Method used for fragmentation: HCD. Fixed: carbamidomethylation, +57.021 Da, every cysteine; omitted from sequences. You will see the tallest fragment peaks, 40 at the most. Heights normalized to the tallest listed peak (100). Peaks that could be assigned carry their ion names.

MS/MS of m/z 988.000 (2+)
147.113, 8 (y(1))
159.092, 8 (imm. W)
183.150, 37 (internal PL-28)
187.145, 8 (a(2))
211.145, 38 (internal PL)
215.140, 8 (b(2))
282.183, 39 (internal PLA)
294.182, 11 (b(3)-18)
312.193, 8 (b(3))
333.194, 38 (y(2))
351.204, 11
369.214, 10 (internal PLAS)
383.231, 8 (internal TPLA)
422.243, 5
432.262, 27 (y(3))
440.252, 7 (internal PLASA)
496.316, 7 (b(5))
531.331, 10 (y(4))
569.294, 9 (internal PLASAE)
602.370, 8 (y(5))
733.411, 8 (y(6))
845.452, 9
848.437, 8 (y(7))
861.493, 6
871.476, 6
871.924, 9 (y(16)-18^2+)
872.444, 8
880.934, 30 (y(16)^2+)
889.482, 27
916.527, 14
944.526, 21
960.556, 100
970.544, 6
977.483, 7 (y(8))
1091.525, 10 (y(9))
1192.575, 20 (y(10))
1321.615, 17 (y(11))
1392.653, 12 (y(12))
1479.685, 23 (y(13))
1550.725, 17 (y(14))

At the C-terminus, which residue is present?
The residue is lysine (K).

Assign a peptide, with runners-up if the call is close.
ITPLASAETNEDMAVVWK - 99%

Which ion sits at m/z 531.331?
m/z 531.331 is identified as y(4), representing the last 4 residues (VVWK), charge 1+.

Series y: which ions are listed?
y1, y2, y3, y4, y5, y6, y7, y8, y9, y10, y11, y12, y13, y14 and y16.

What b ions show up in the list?
b2, b3 and b5.

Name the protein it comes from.
KN motif and ankyrin repeat domain-containing protein 4 (KANK4, Q5T7N3), residues 864 to 881.